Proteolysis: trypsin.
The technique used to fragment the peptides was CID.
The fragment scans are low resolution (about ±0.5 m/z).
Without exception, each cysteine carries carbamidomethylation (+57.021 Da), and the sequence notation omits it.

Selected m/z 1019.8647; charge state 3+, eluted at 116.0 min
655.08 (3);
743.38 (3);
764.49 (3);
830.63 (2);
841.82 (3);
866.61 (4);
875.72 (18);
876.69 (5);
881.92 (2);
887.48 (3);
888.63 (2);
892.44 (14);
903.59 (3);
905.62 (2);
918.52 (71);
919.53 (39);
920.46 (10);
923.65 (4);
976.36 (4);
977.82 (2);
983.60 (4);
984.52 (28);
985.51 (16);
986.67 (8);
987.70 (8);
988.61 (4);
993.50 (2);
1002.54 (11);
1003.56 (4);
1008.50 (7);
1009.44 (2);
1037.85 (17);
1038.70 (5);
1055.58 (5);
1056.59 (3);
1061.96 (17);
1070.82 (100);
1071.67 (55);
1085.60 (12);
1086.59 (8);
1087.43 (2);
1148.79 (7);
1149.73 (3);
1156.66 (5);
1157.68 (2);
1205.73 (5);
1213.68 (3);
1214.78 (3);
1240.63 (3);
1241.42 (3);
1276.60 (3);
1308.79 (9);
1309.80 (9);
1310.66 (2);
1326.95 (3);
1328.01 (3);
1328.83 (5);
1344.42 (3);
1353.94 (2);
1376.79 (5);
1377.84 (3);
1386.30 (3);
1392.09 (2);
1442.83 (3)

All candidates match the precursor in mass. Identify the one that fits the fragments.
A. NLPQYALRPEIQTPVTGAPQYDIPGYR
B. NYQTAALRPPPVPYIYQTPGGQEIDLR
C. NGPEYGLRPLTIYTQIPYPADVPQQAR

The answer is B.

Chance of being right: 99%
Peak identities: 887.48 -> y(8), 984.52 -> y(9), 1085.60 -> y(10), 1213.68 -> y(11), 875.72 -> y(15)^2+, 1070.82 -> y(19)^2+, 1148.79 -> y(20)^2+, 1326.95 -> y(24)^2+, 918.52 -> b(8), 1308.79 -> b(12), 1037.85 -> b(18)^2+, 1061.96 -> y(19)-H2O^2+ or y(19)-NH3^2+, 919.53 -> b(8) 13C, 985.51 -> y(9) 13C, 1086.59 -> y(10) 13C, 1309.80 -> b(12) 13C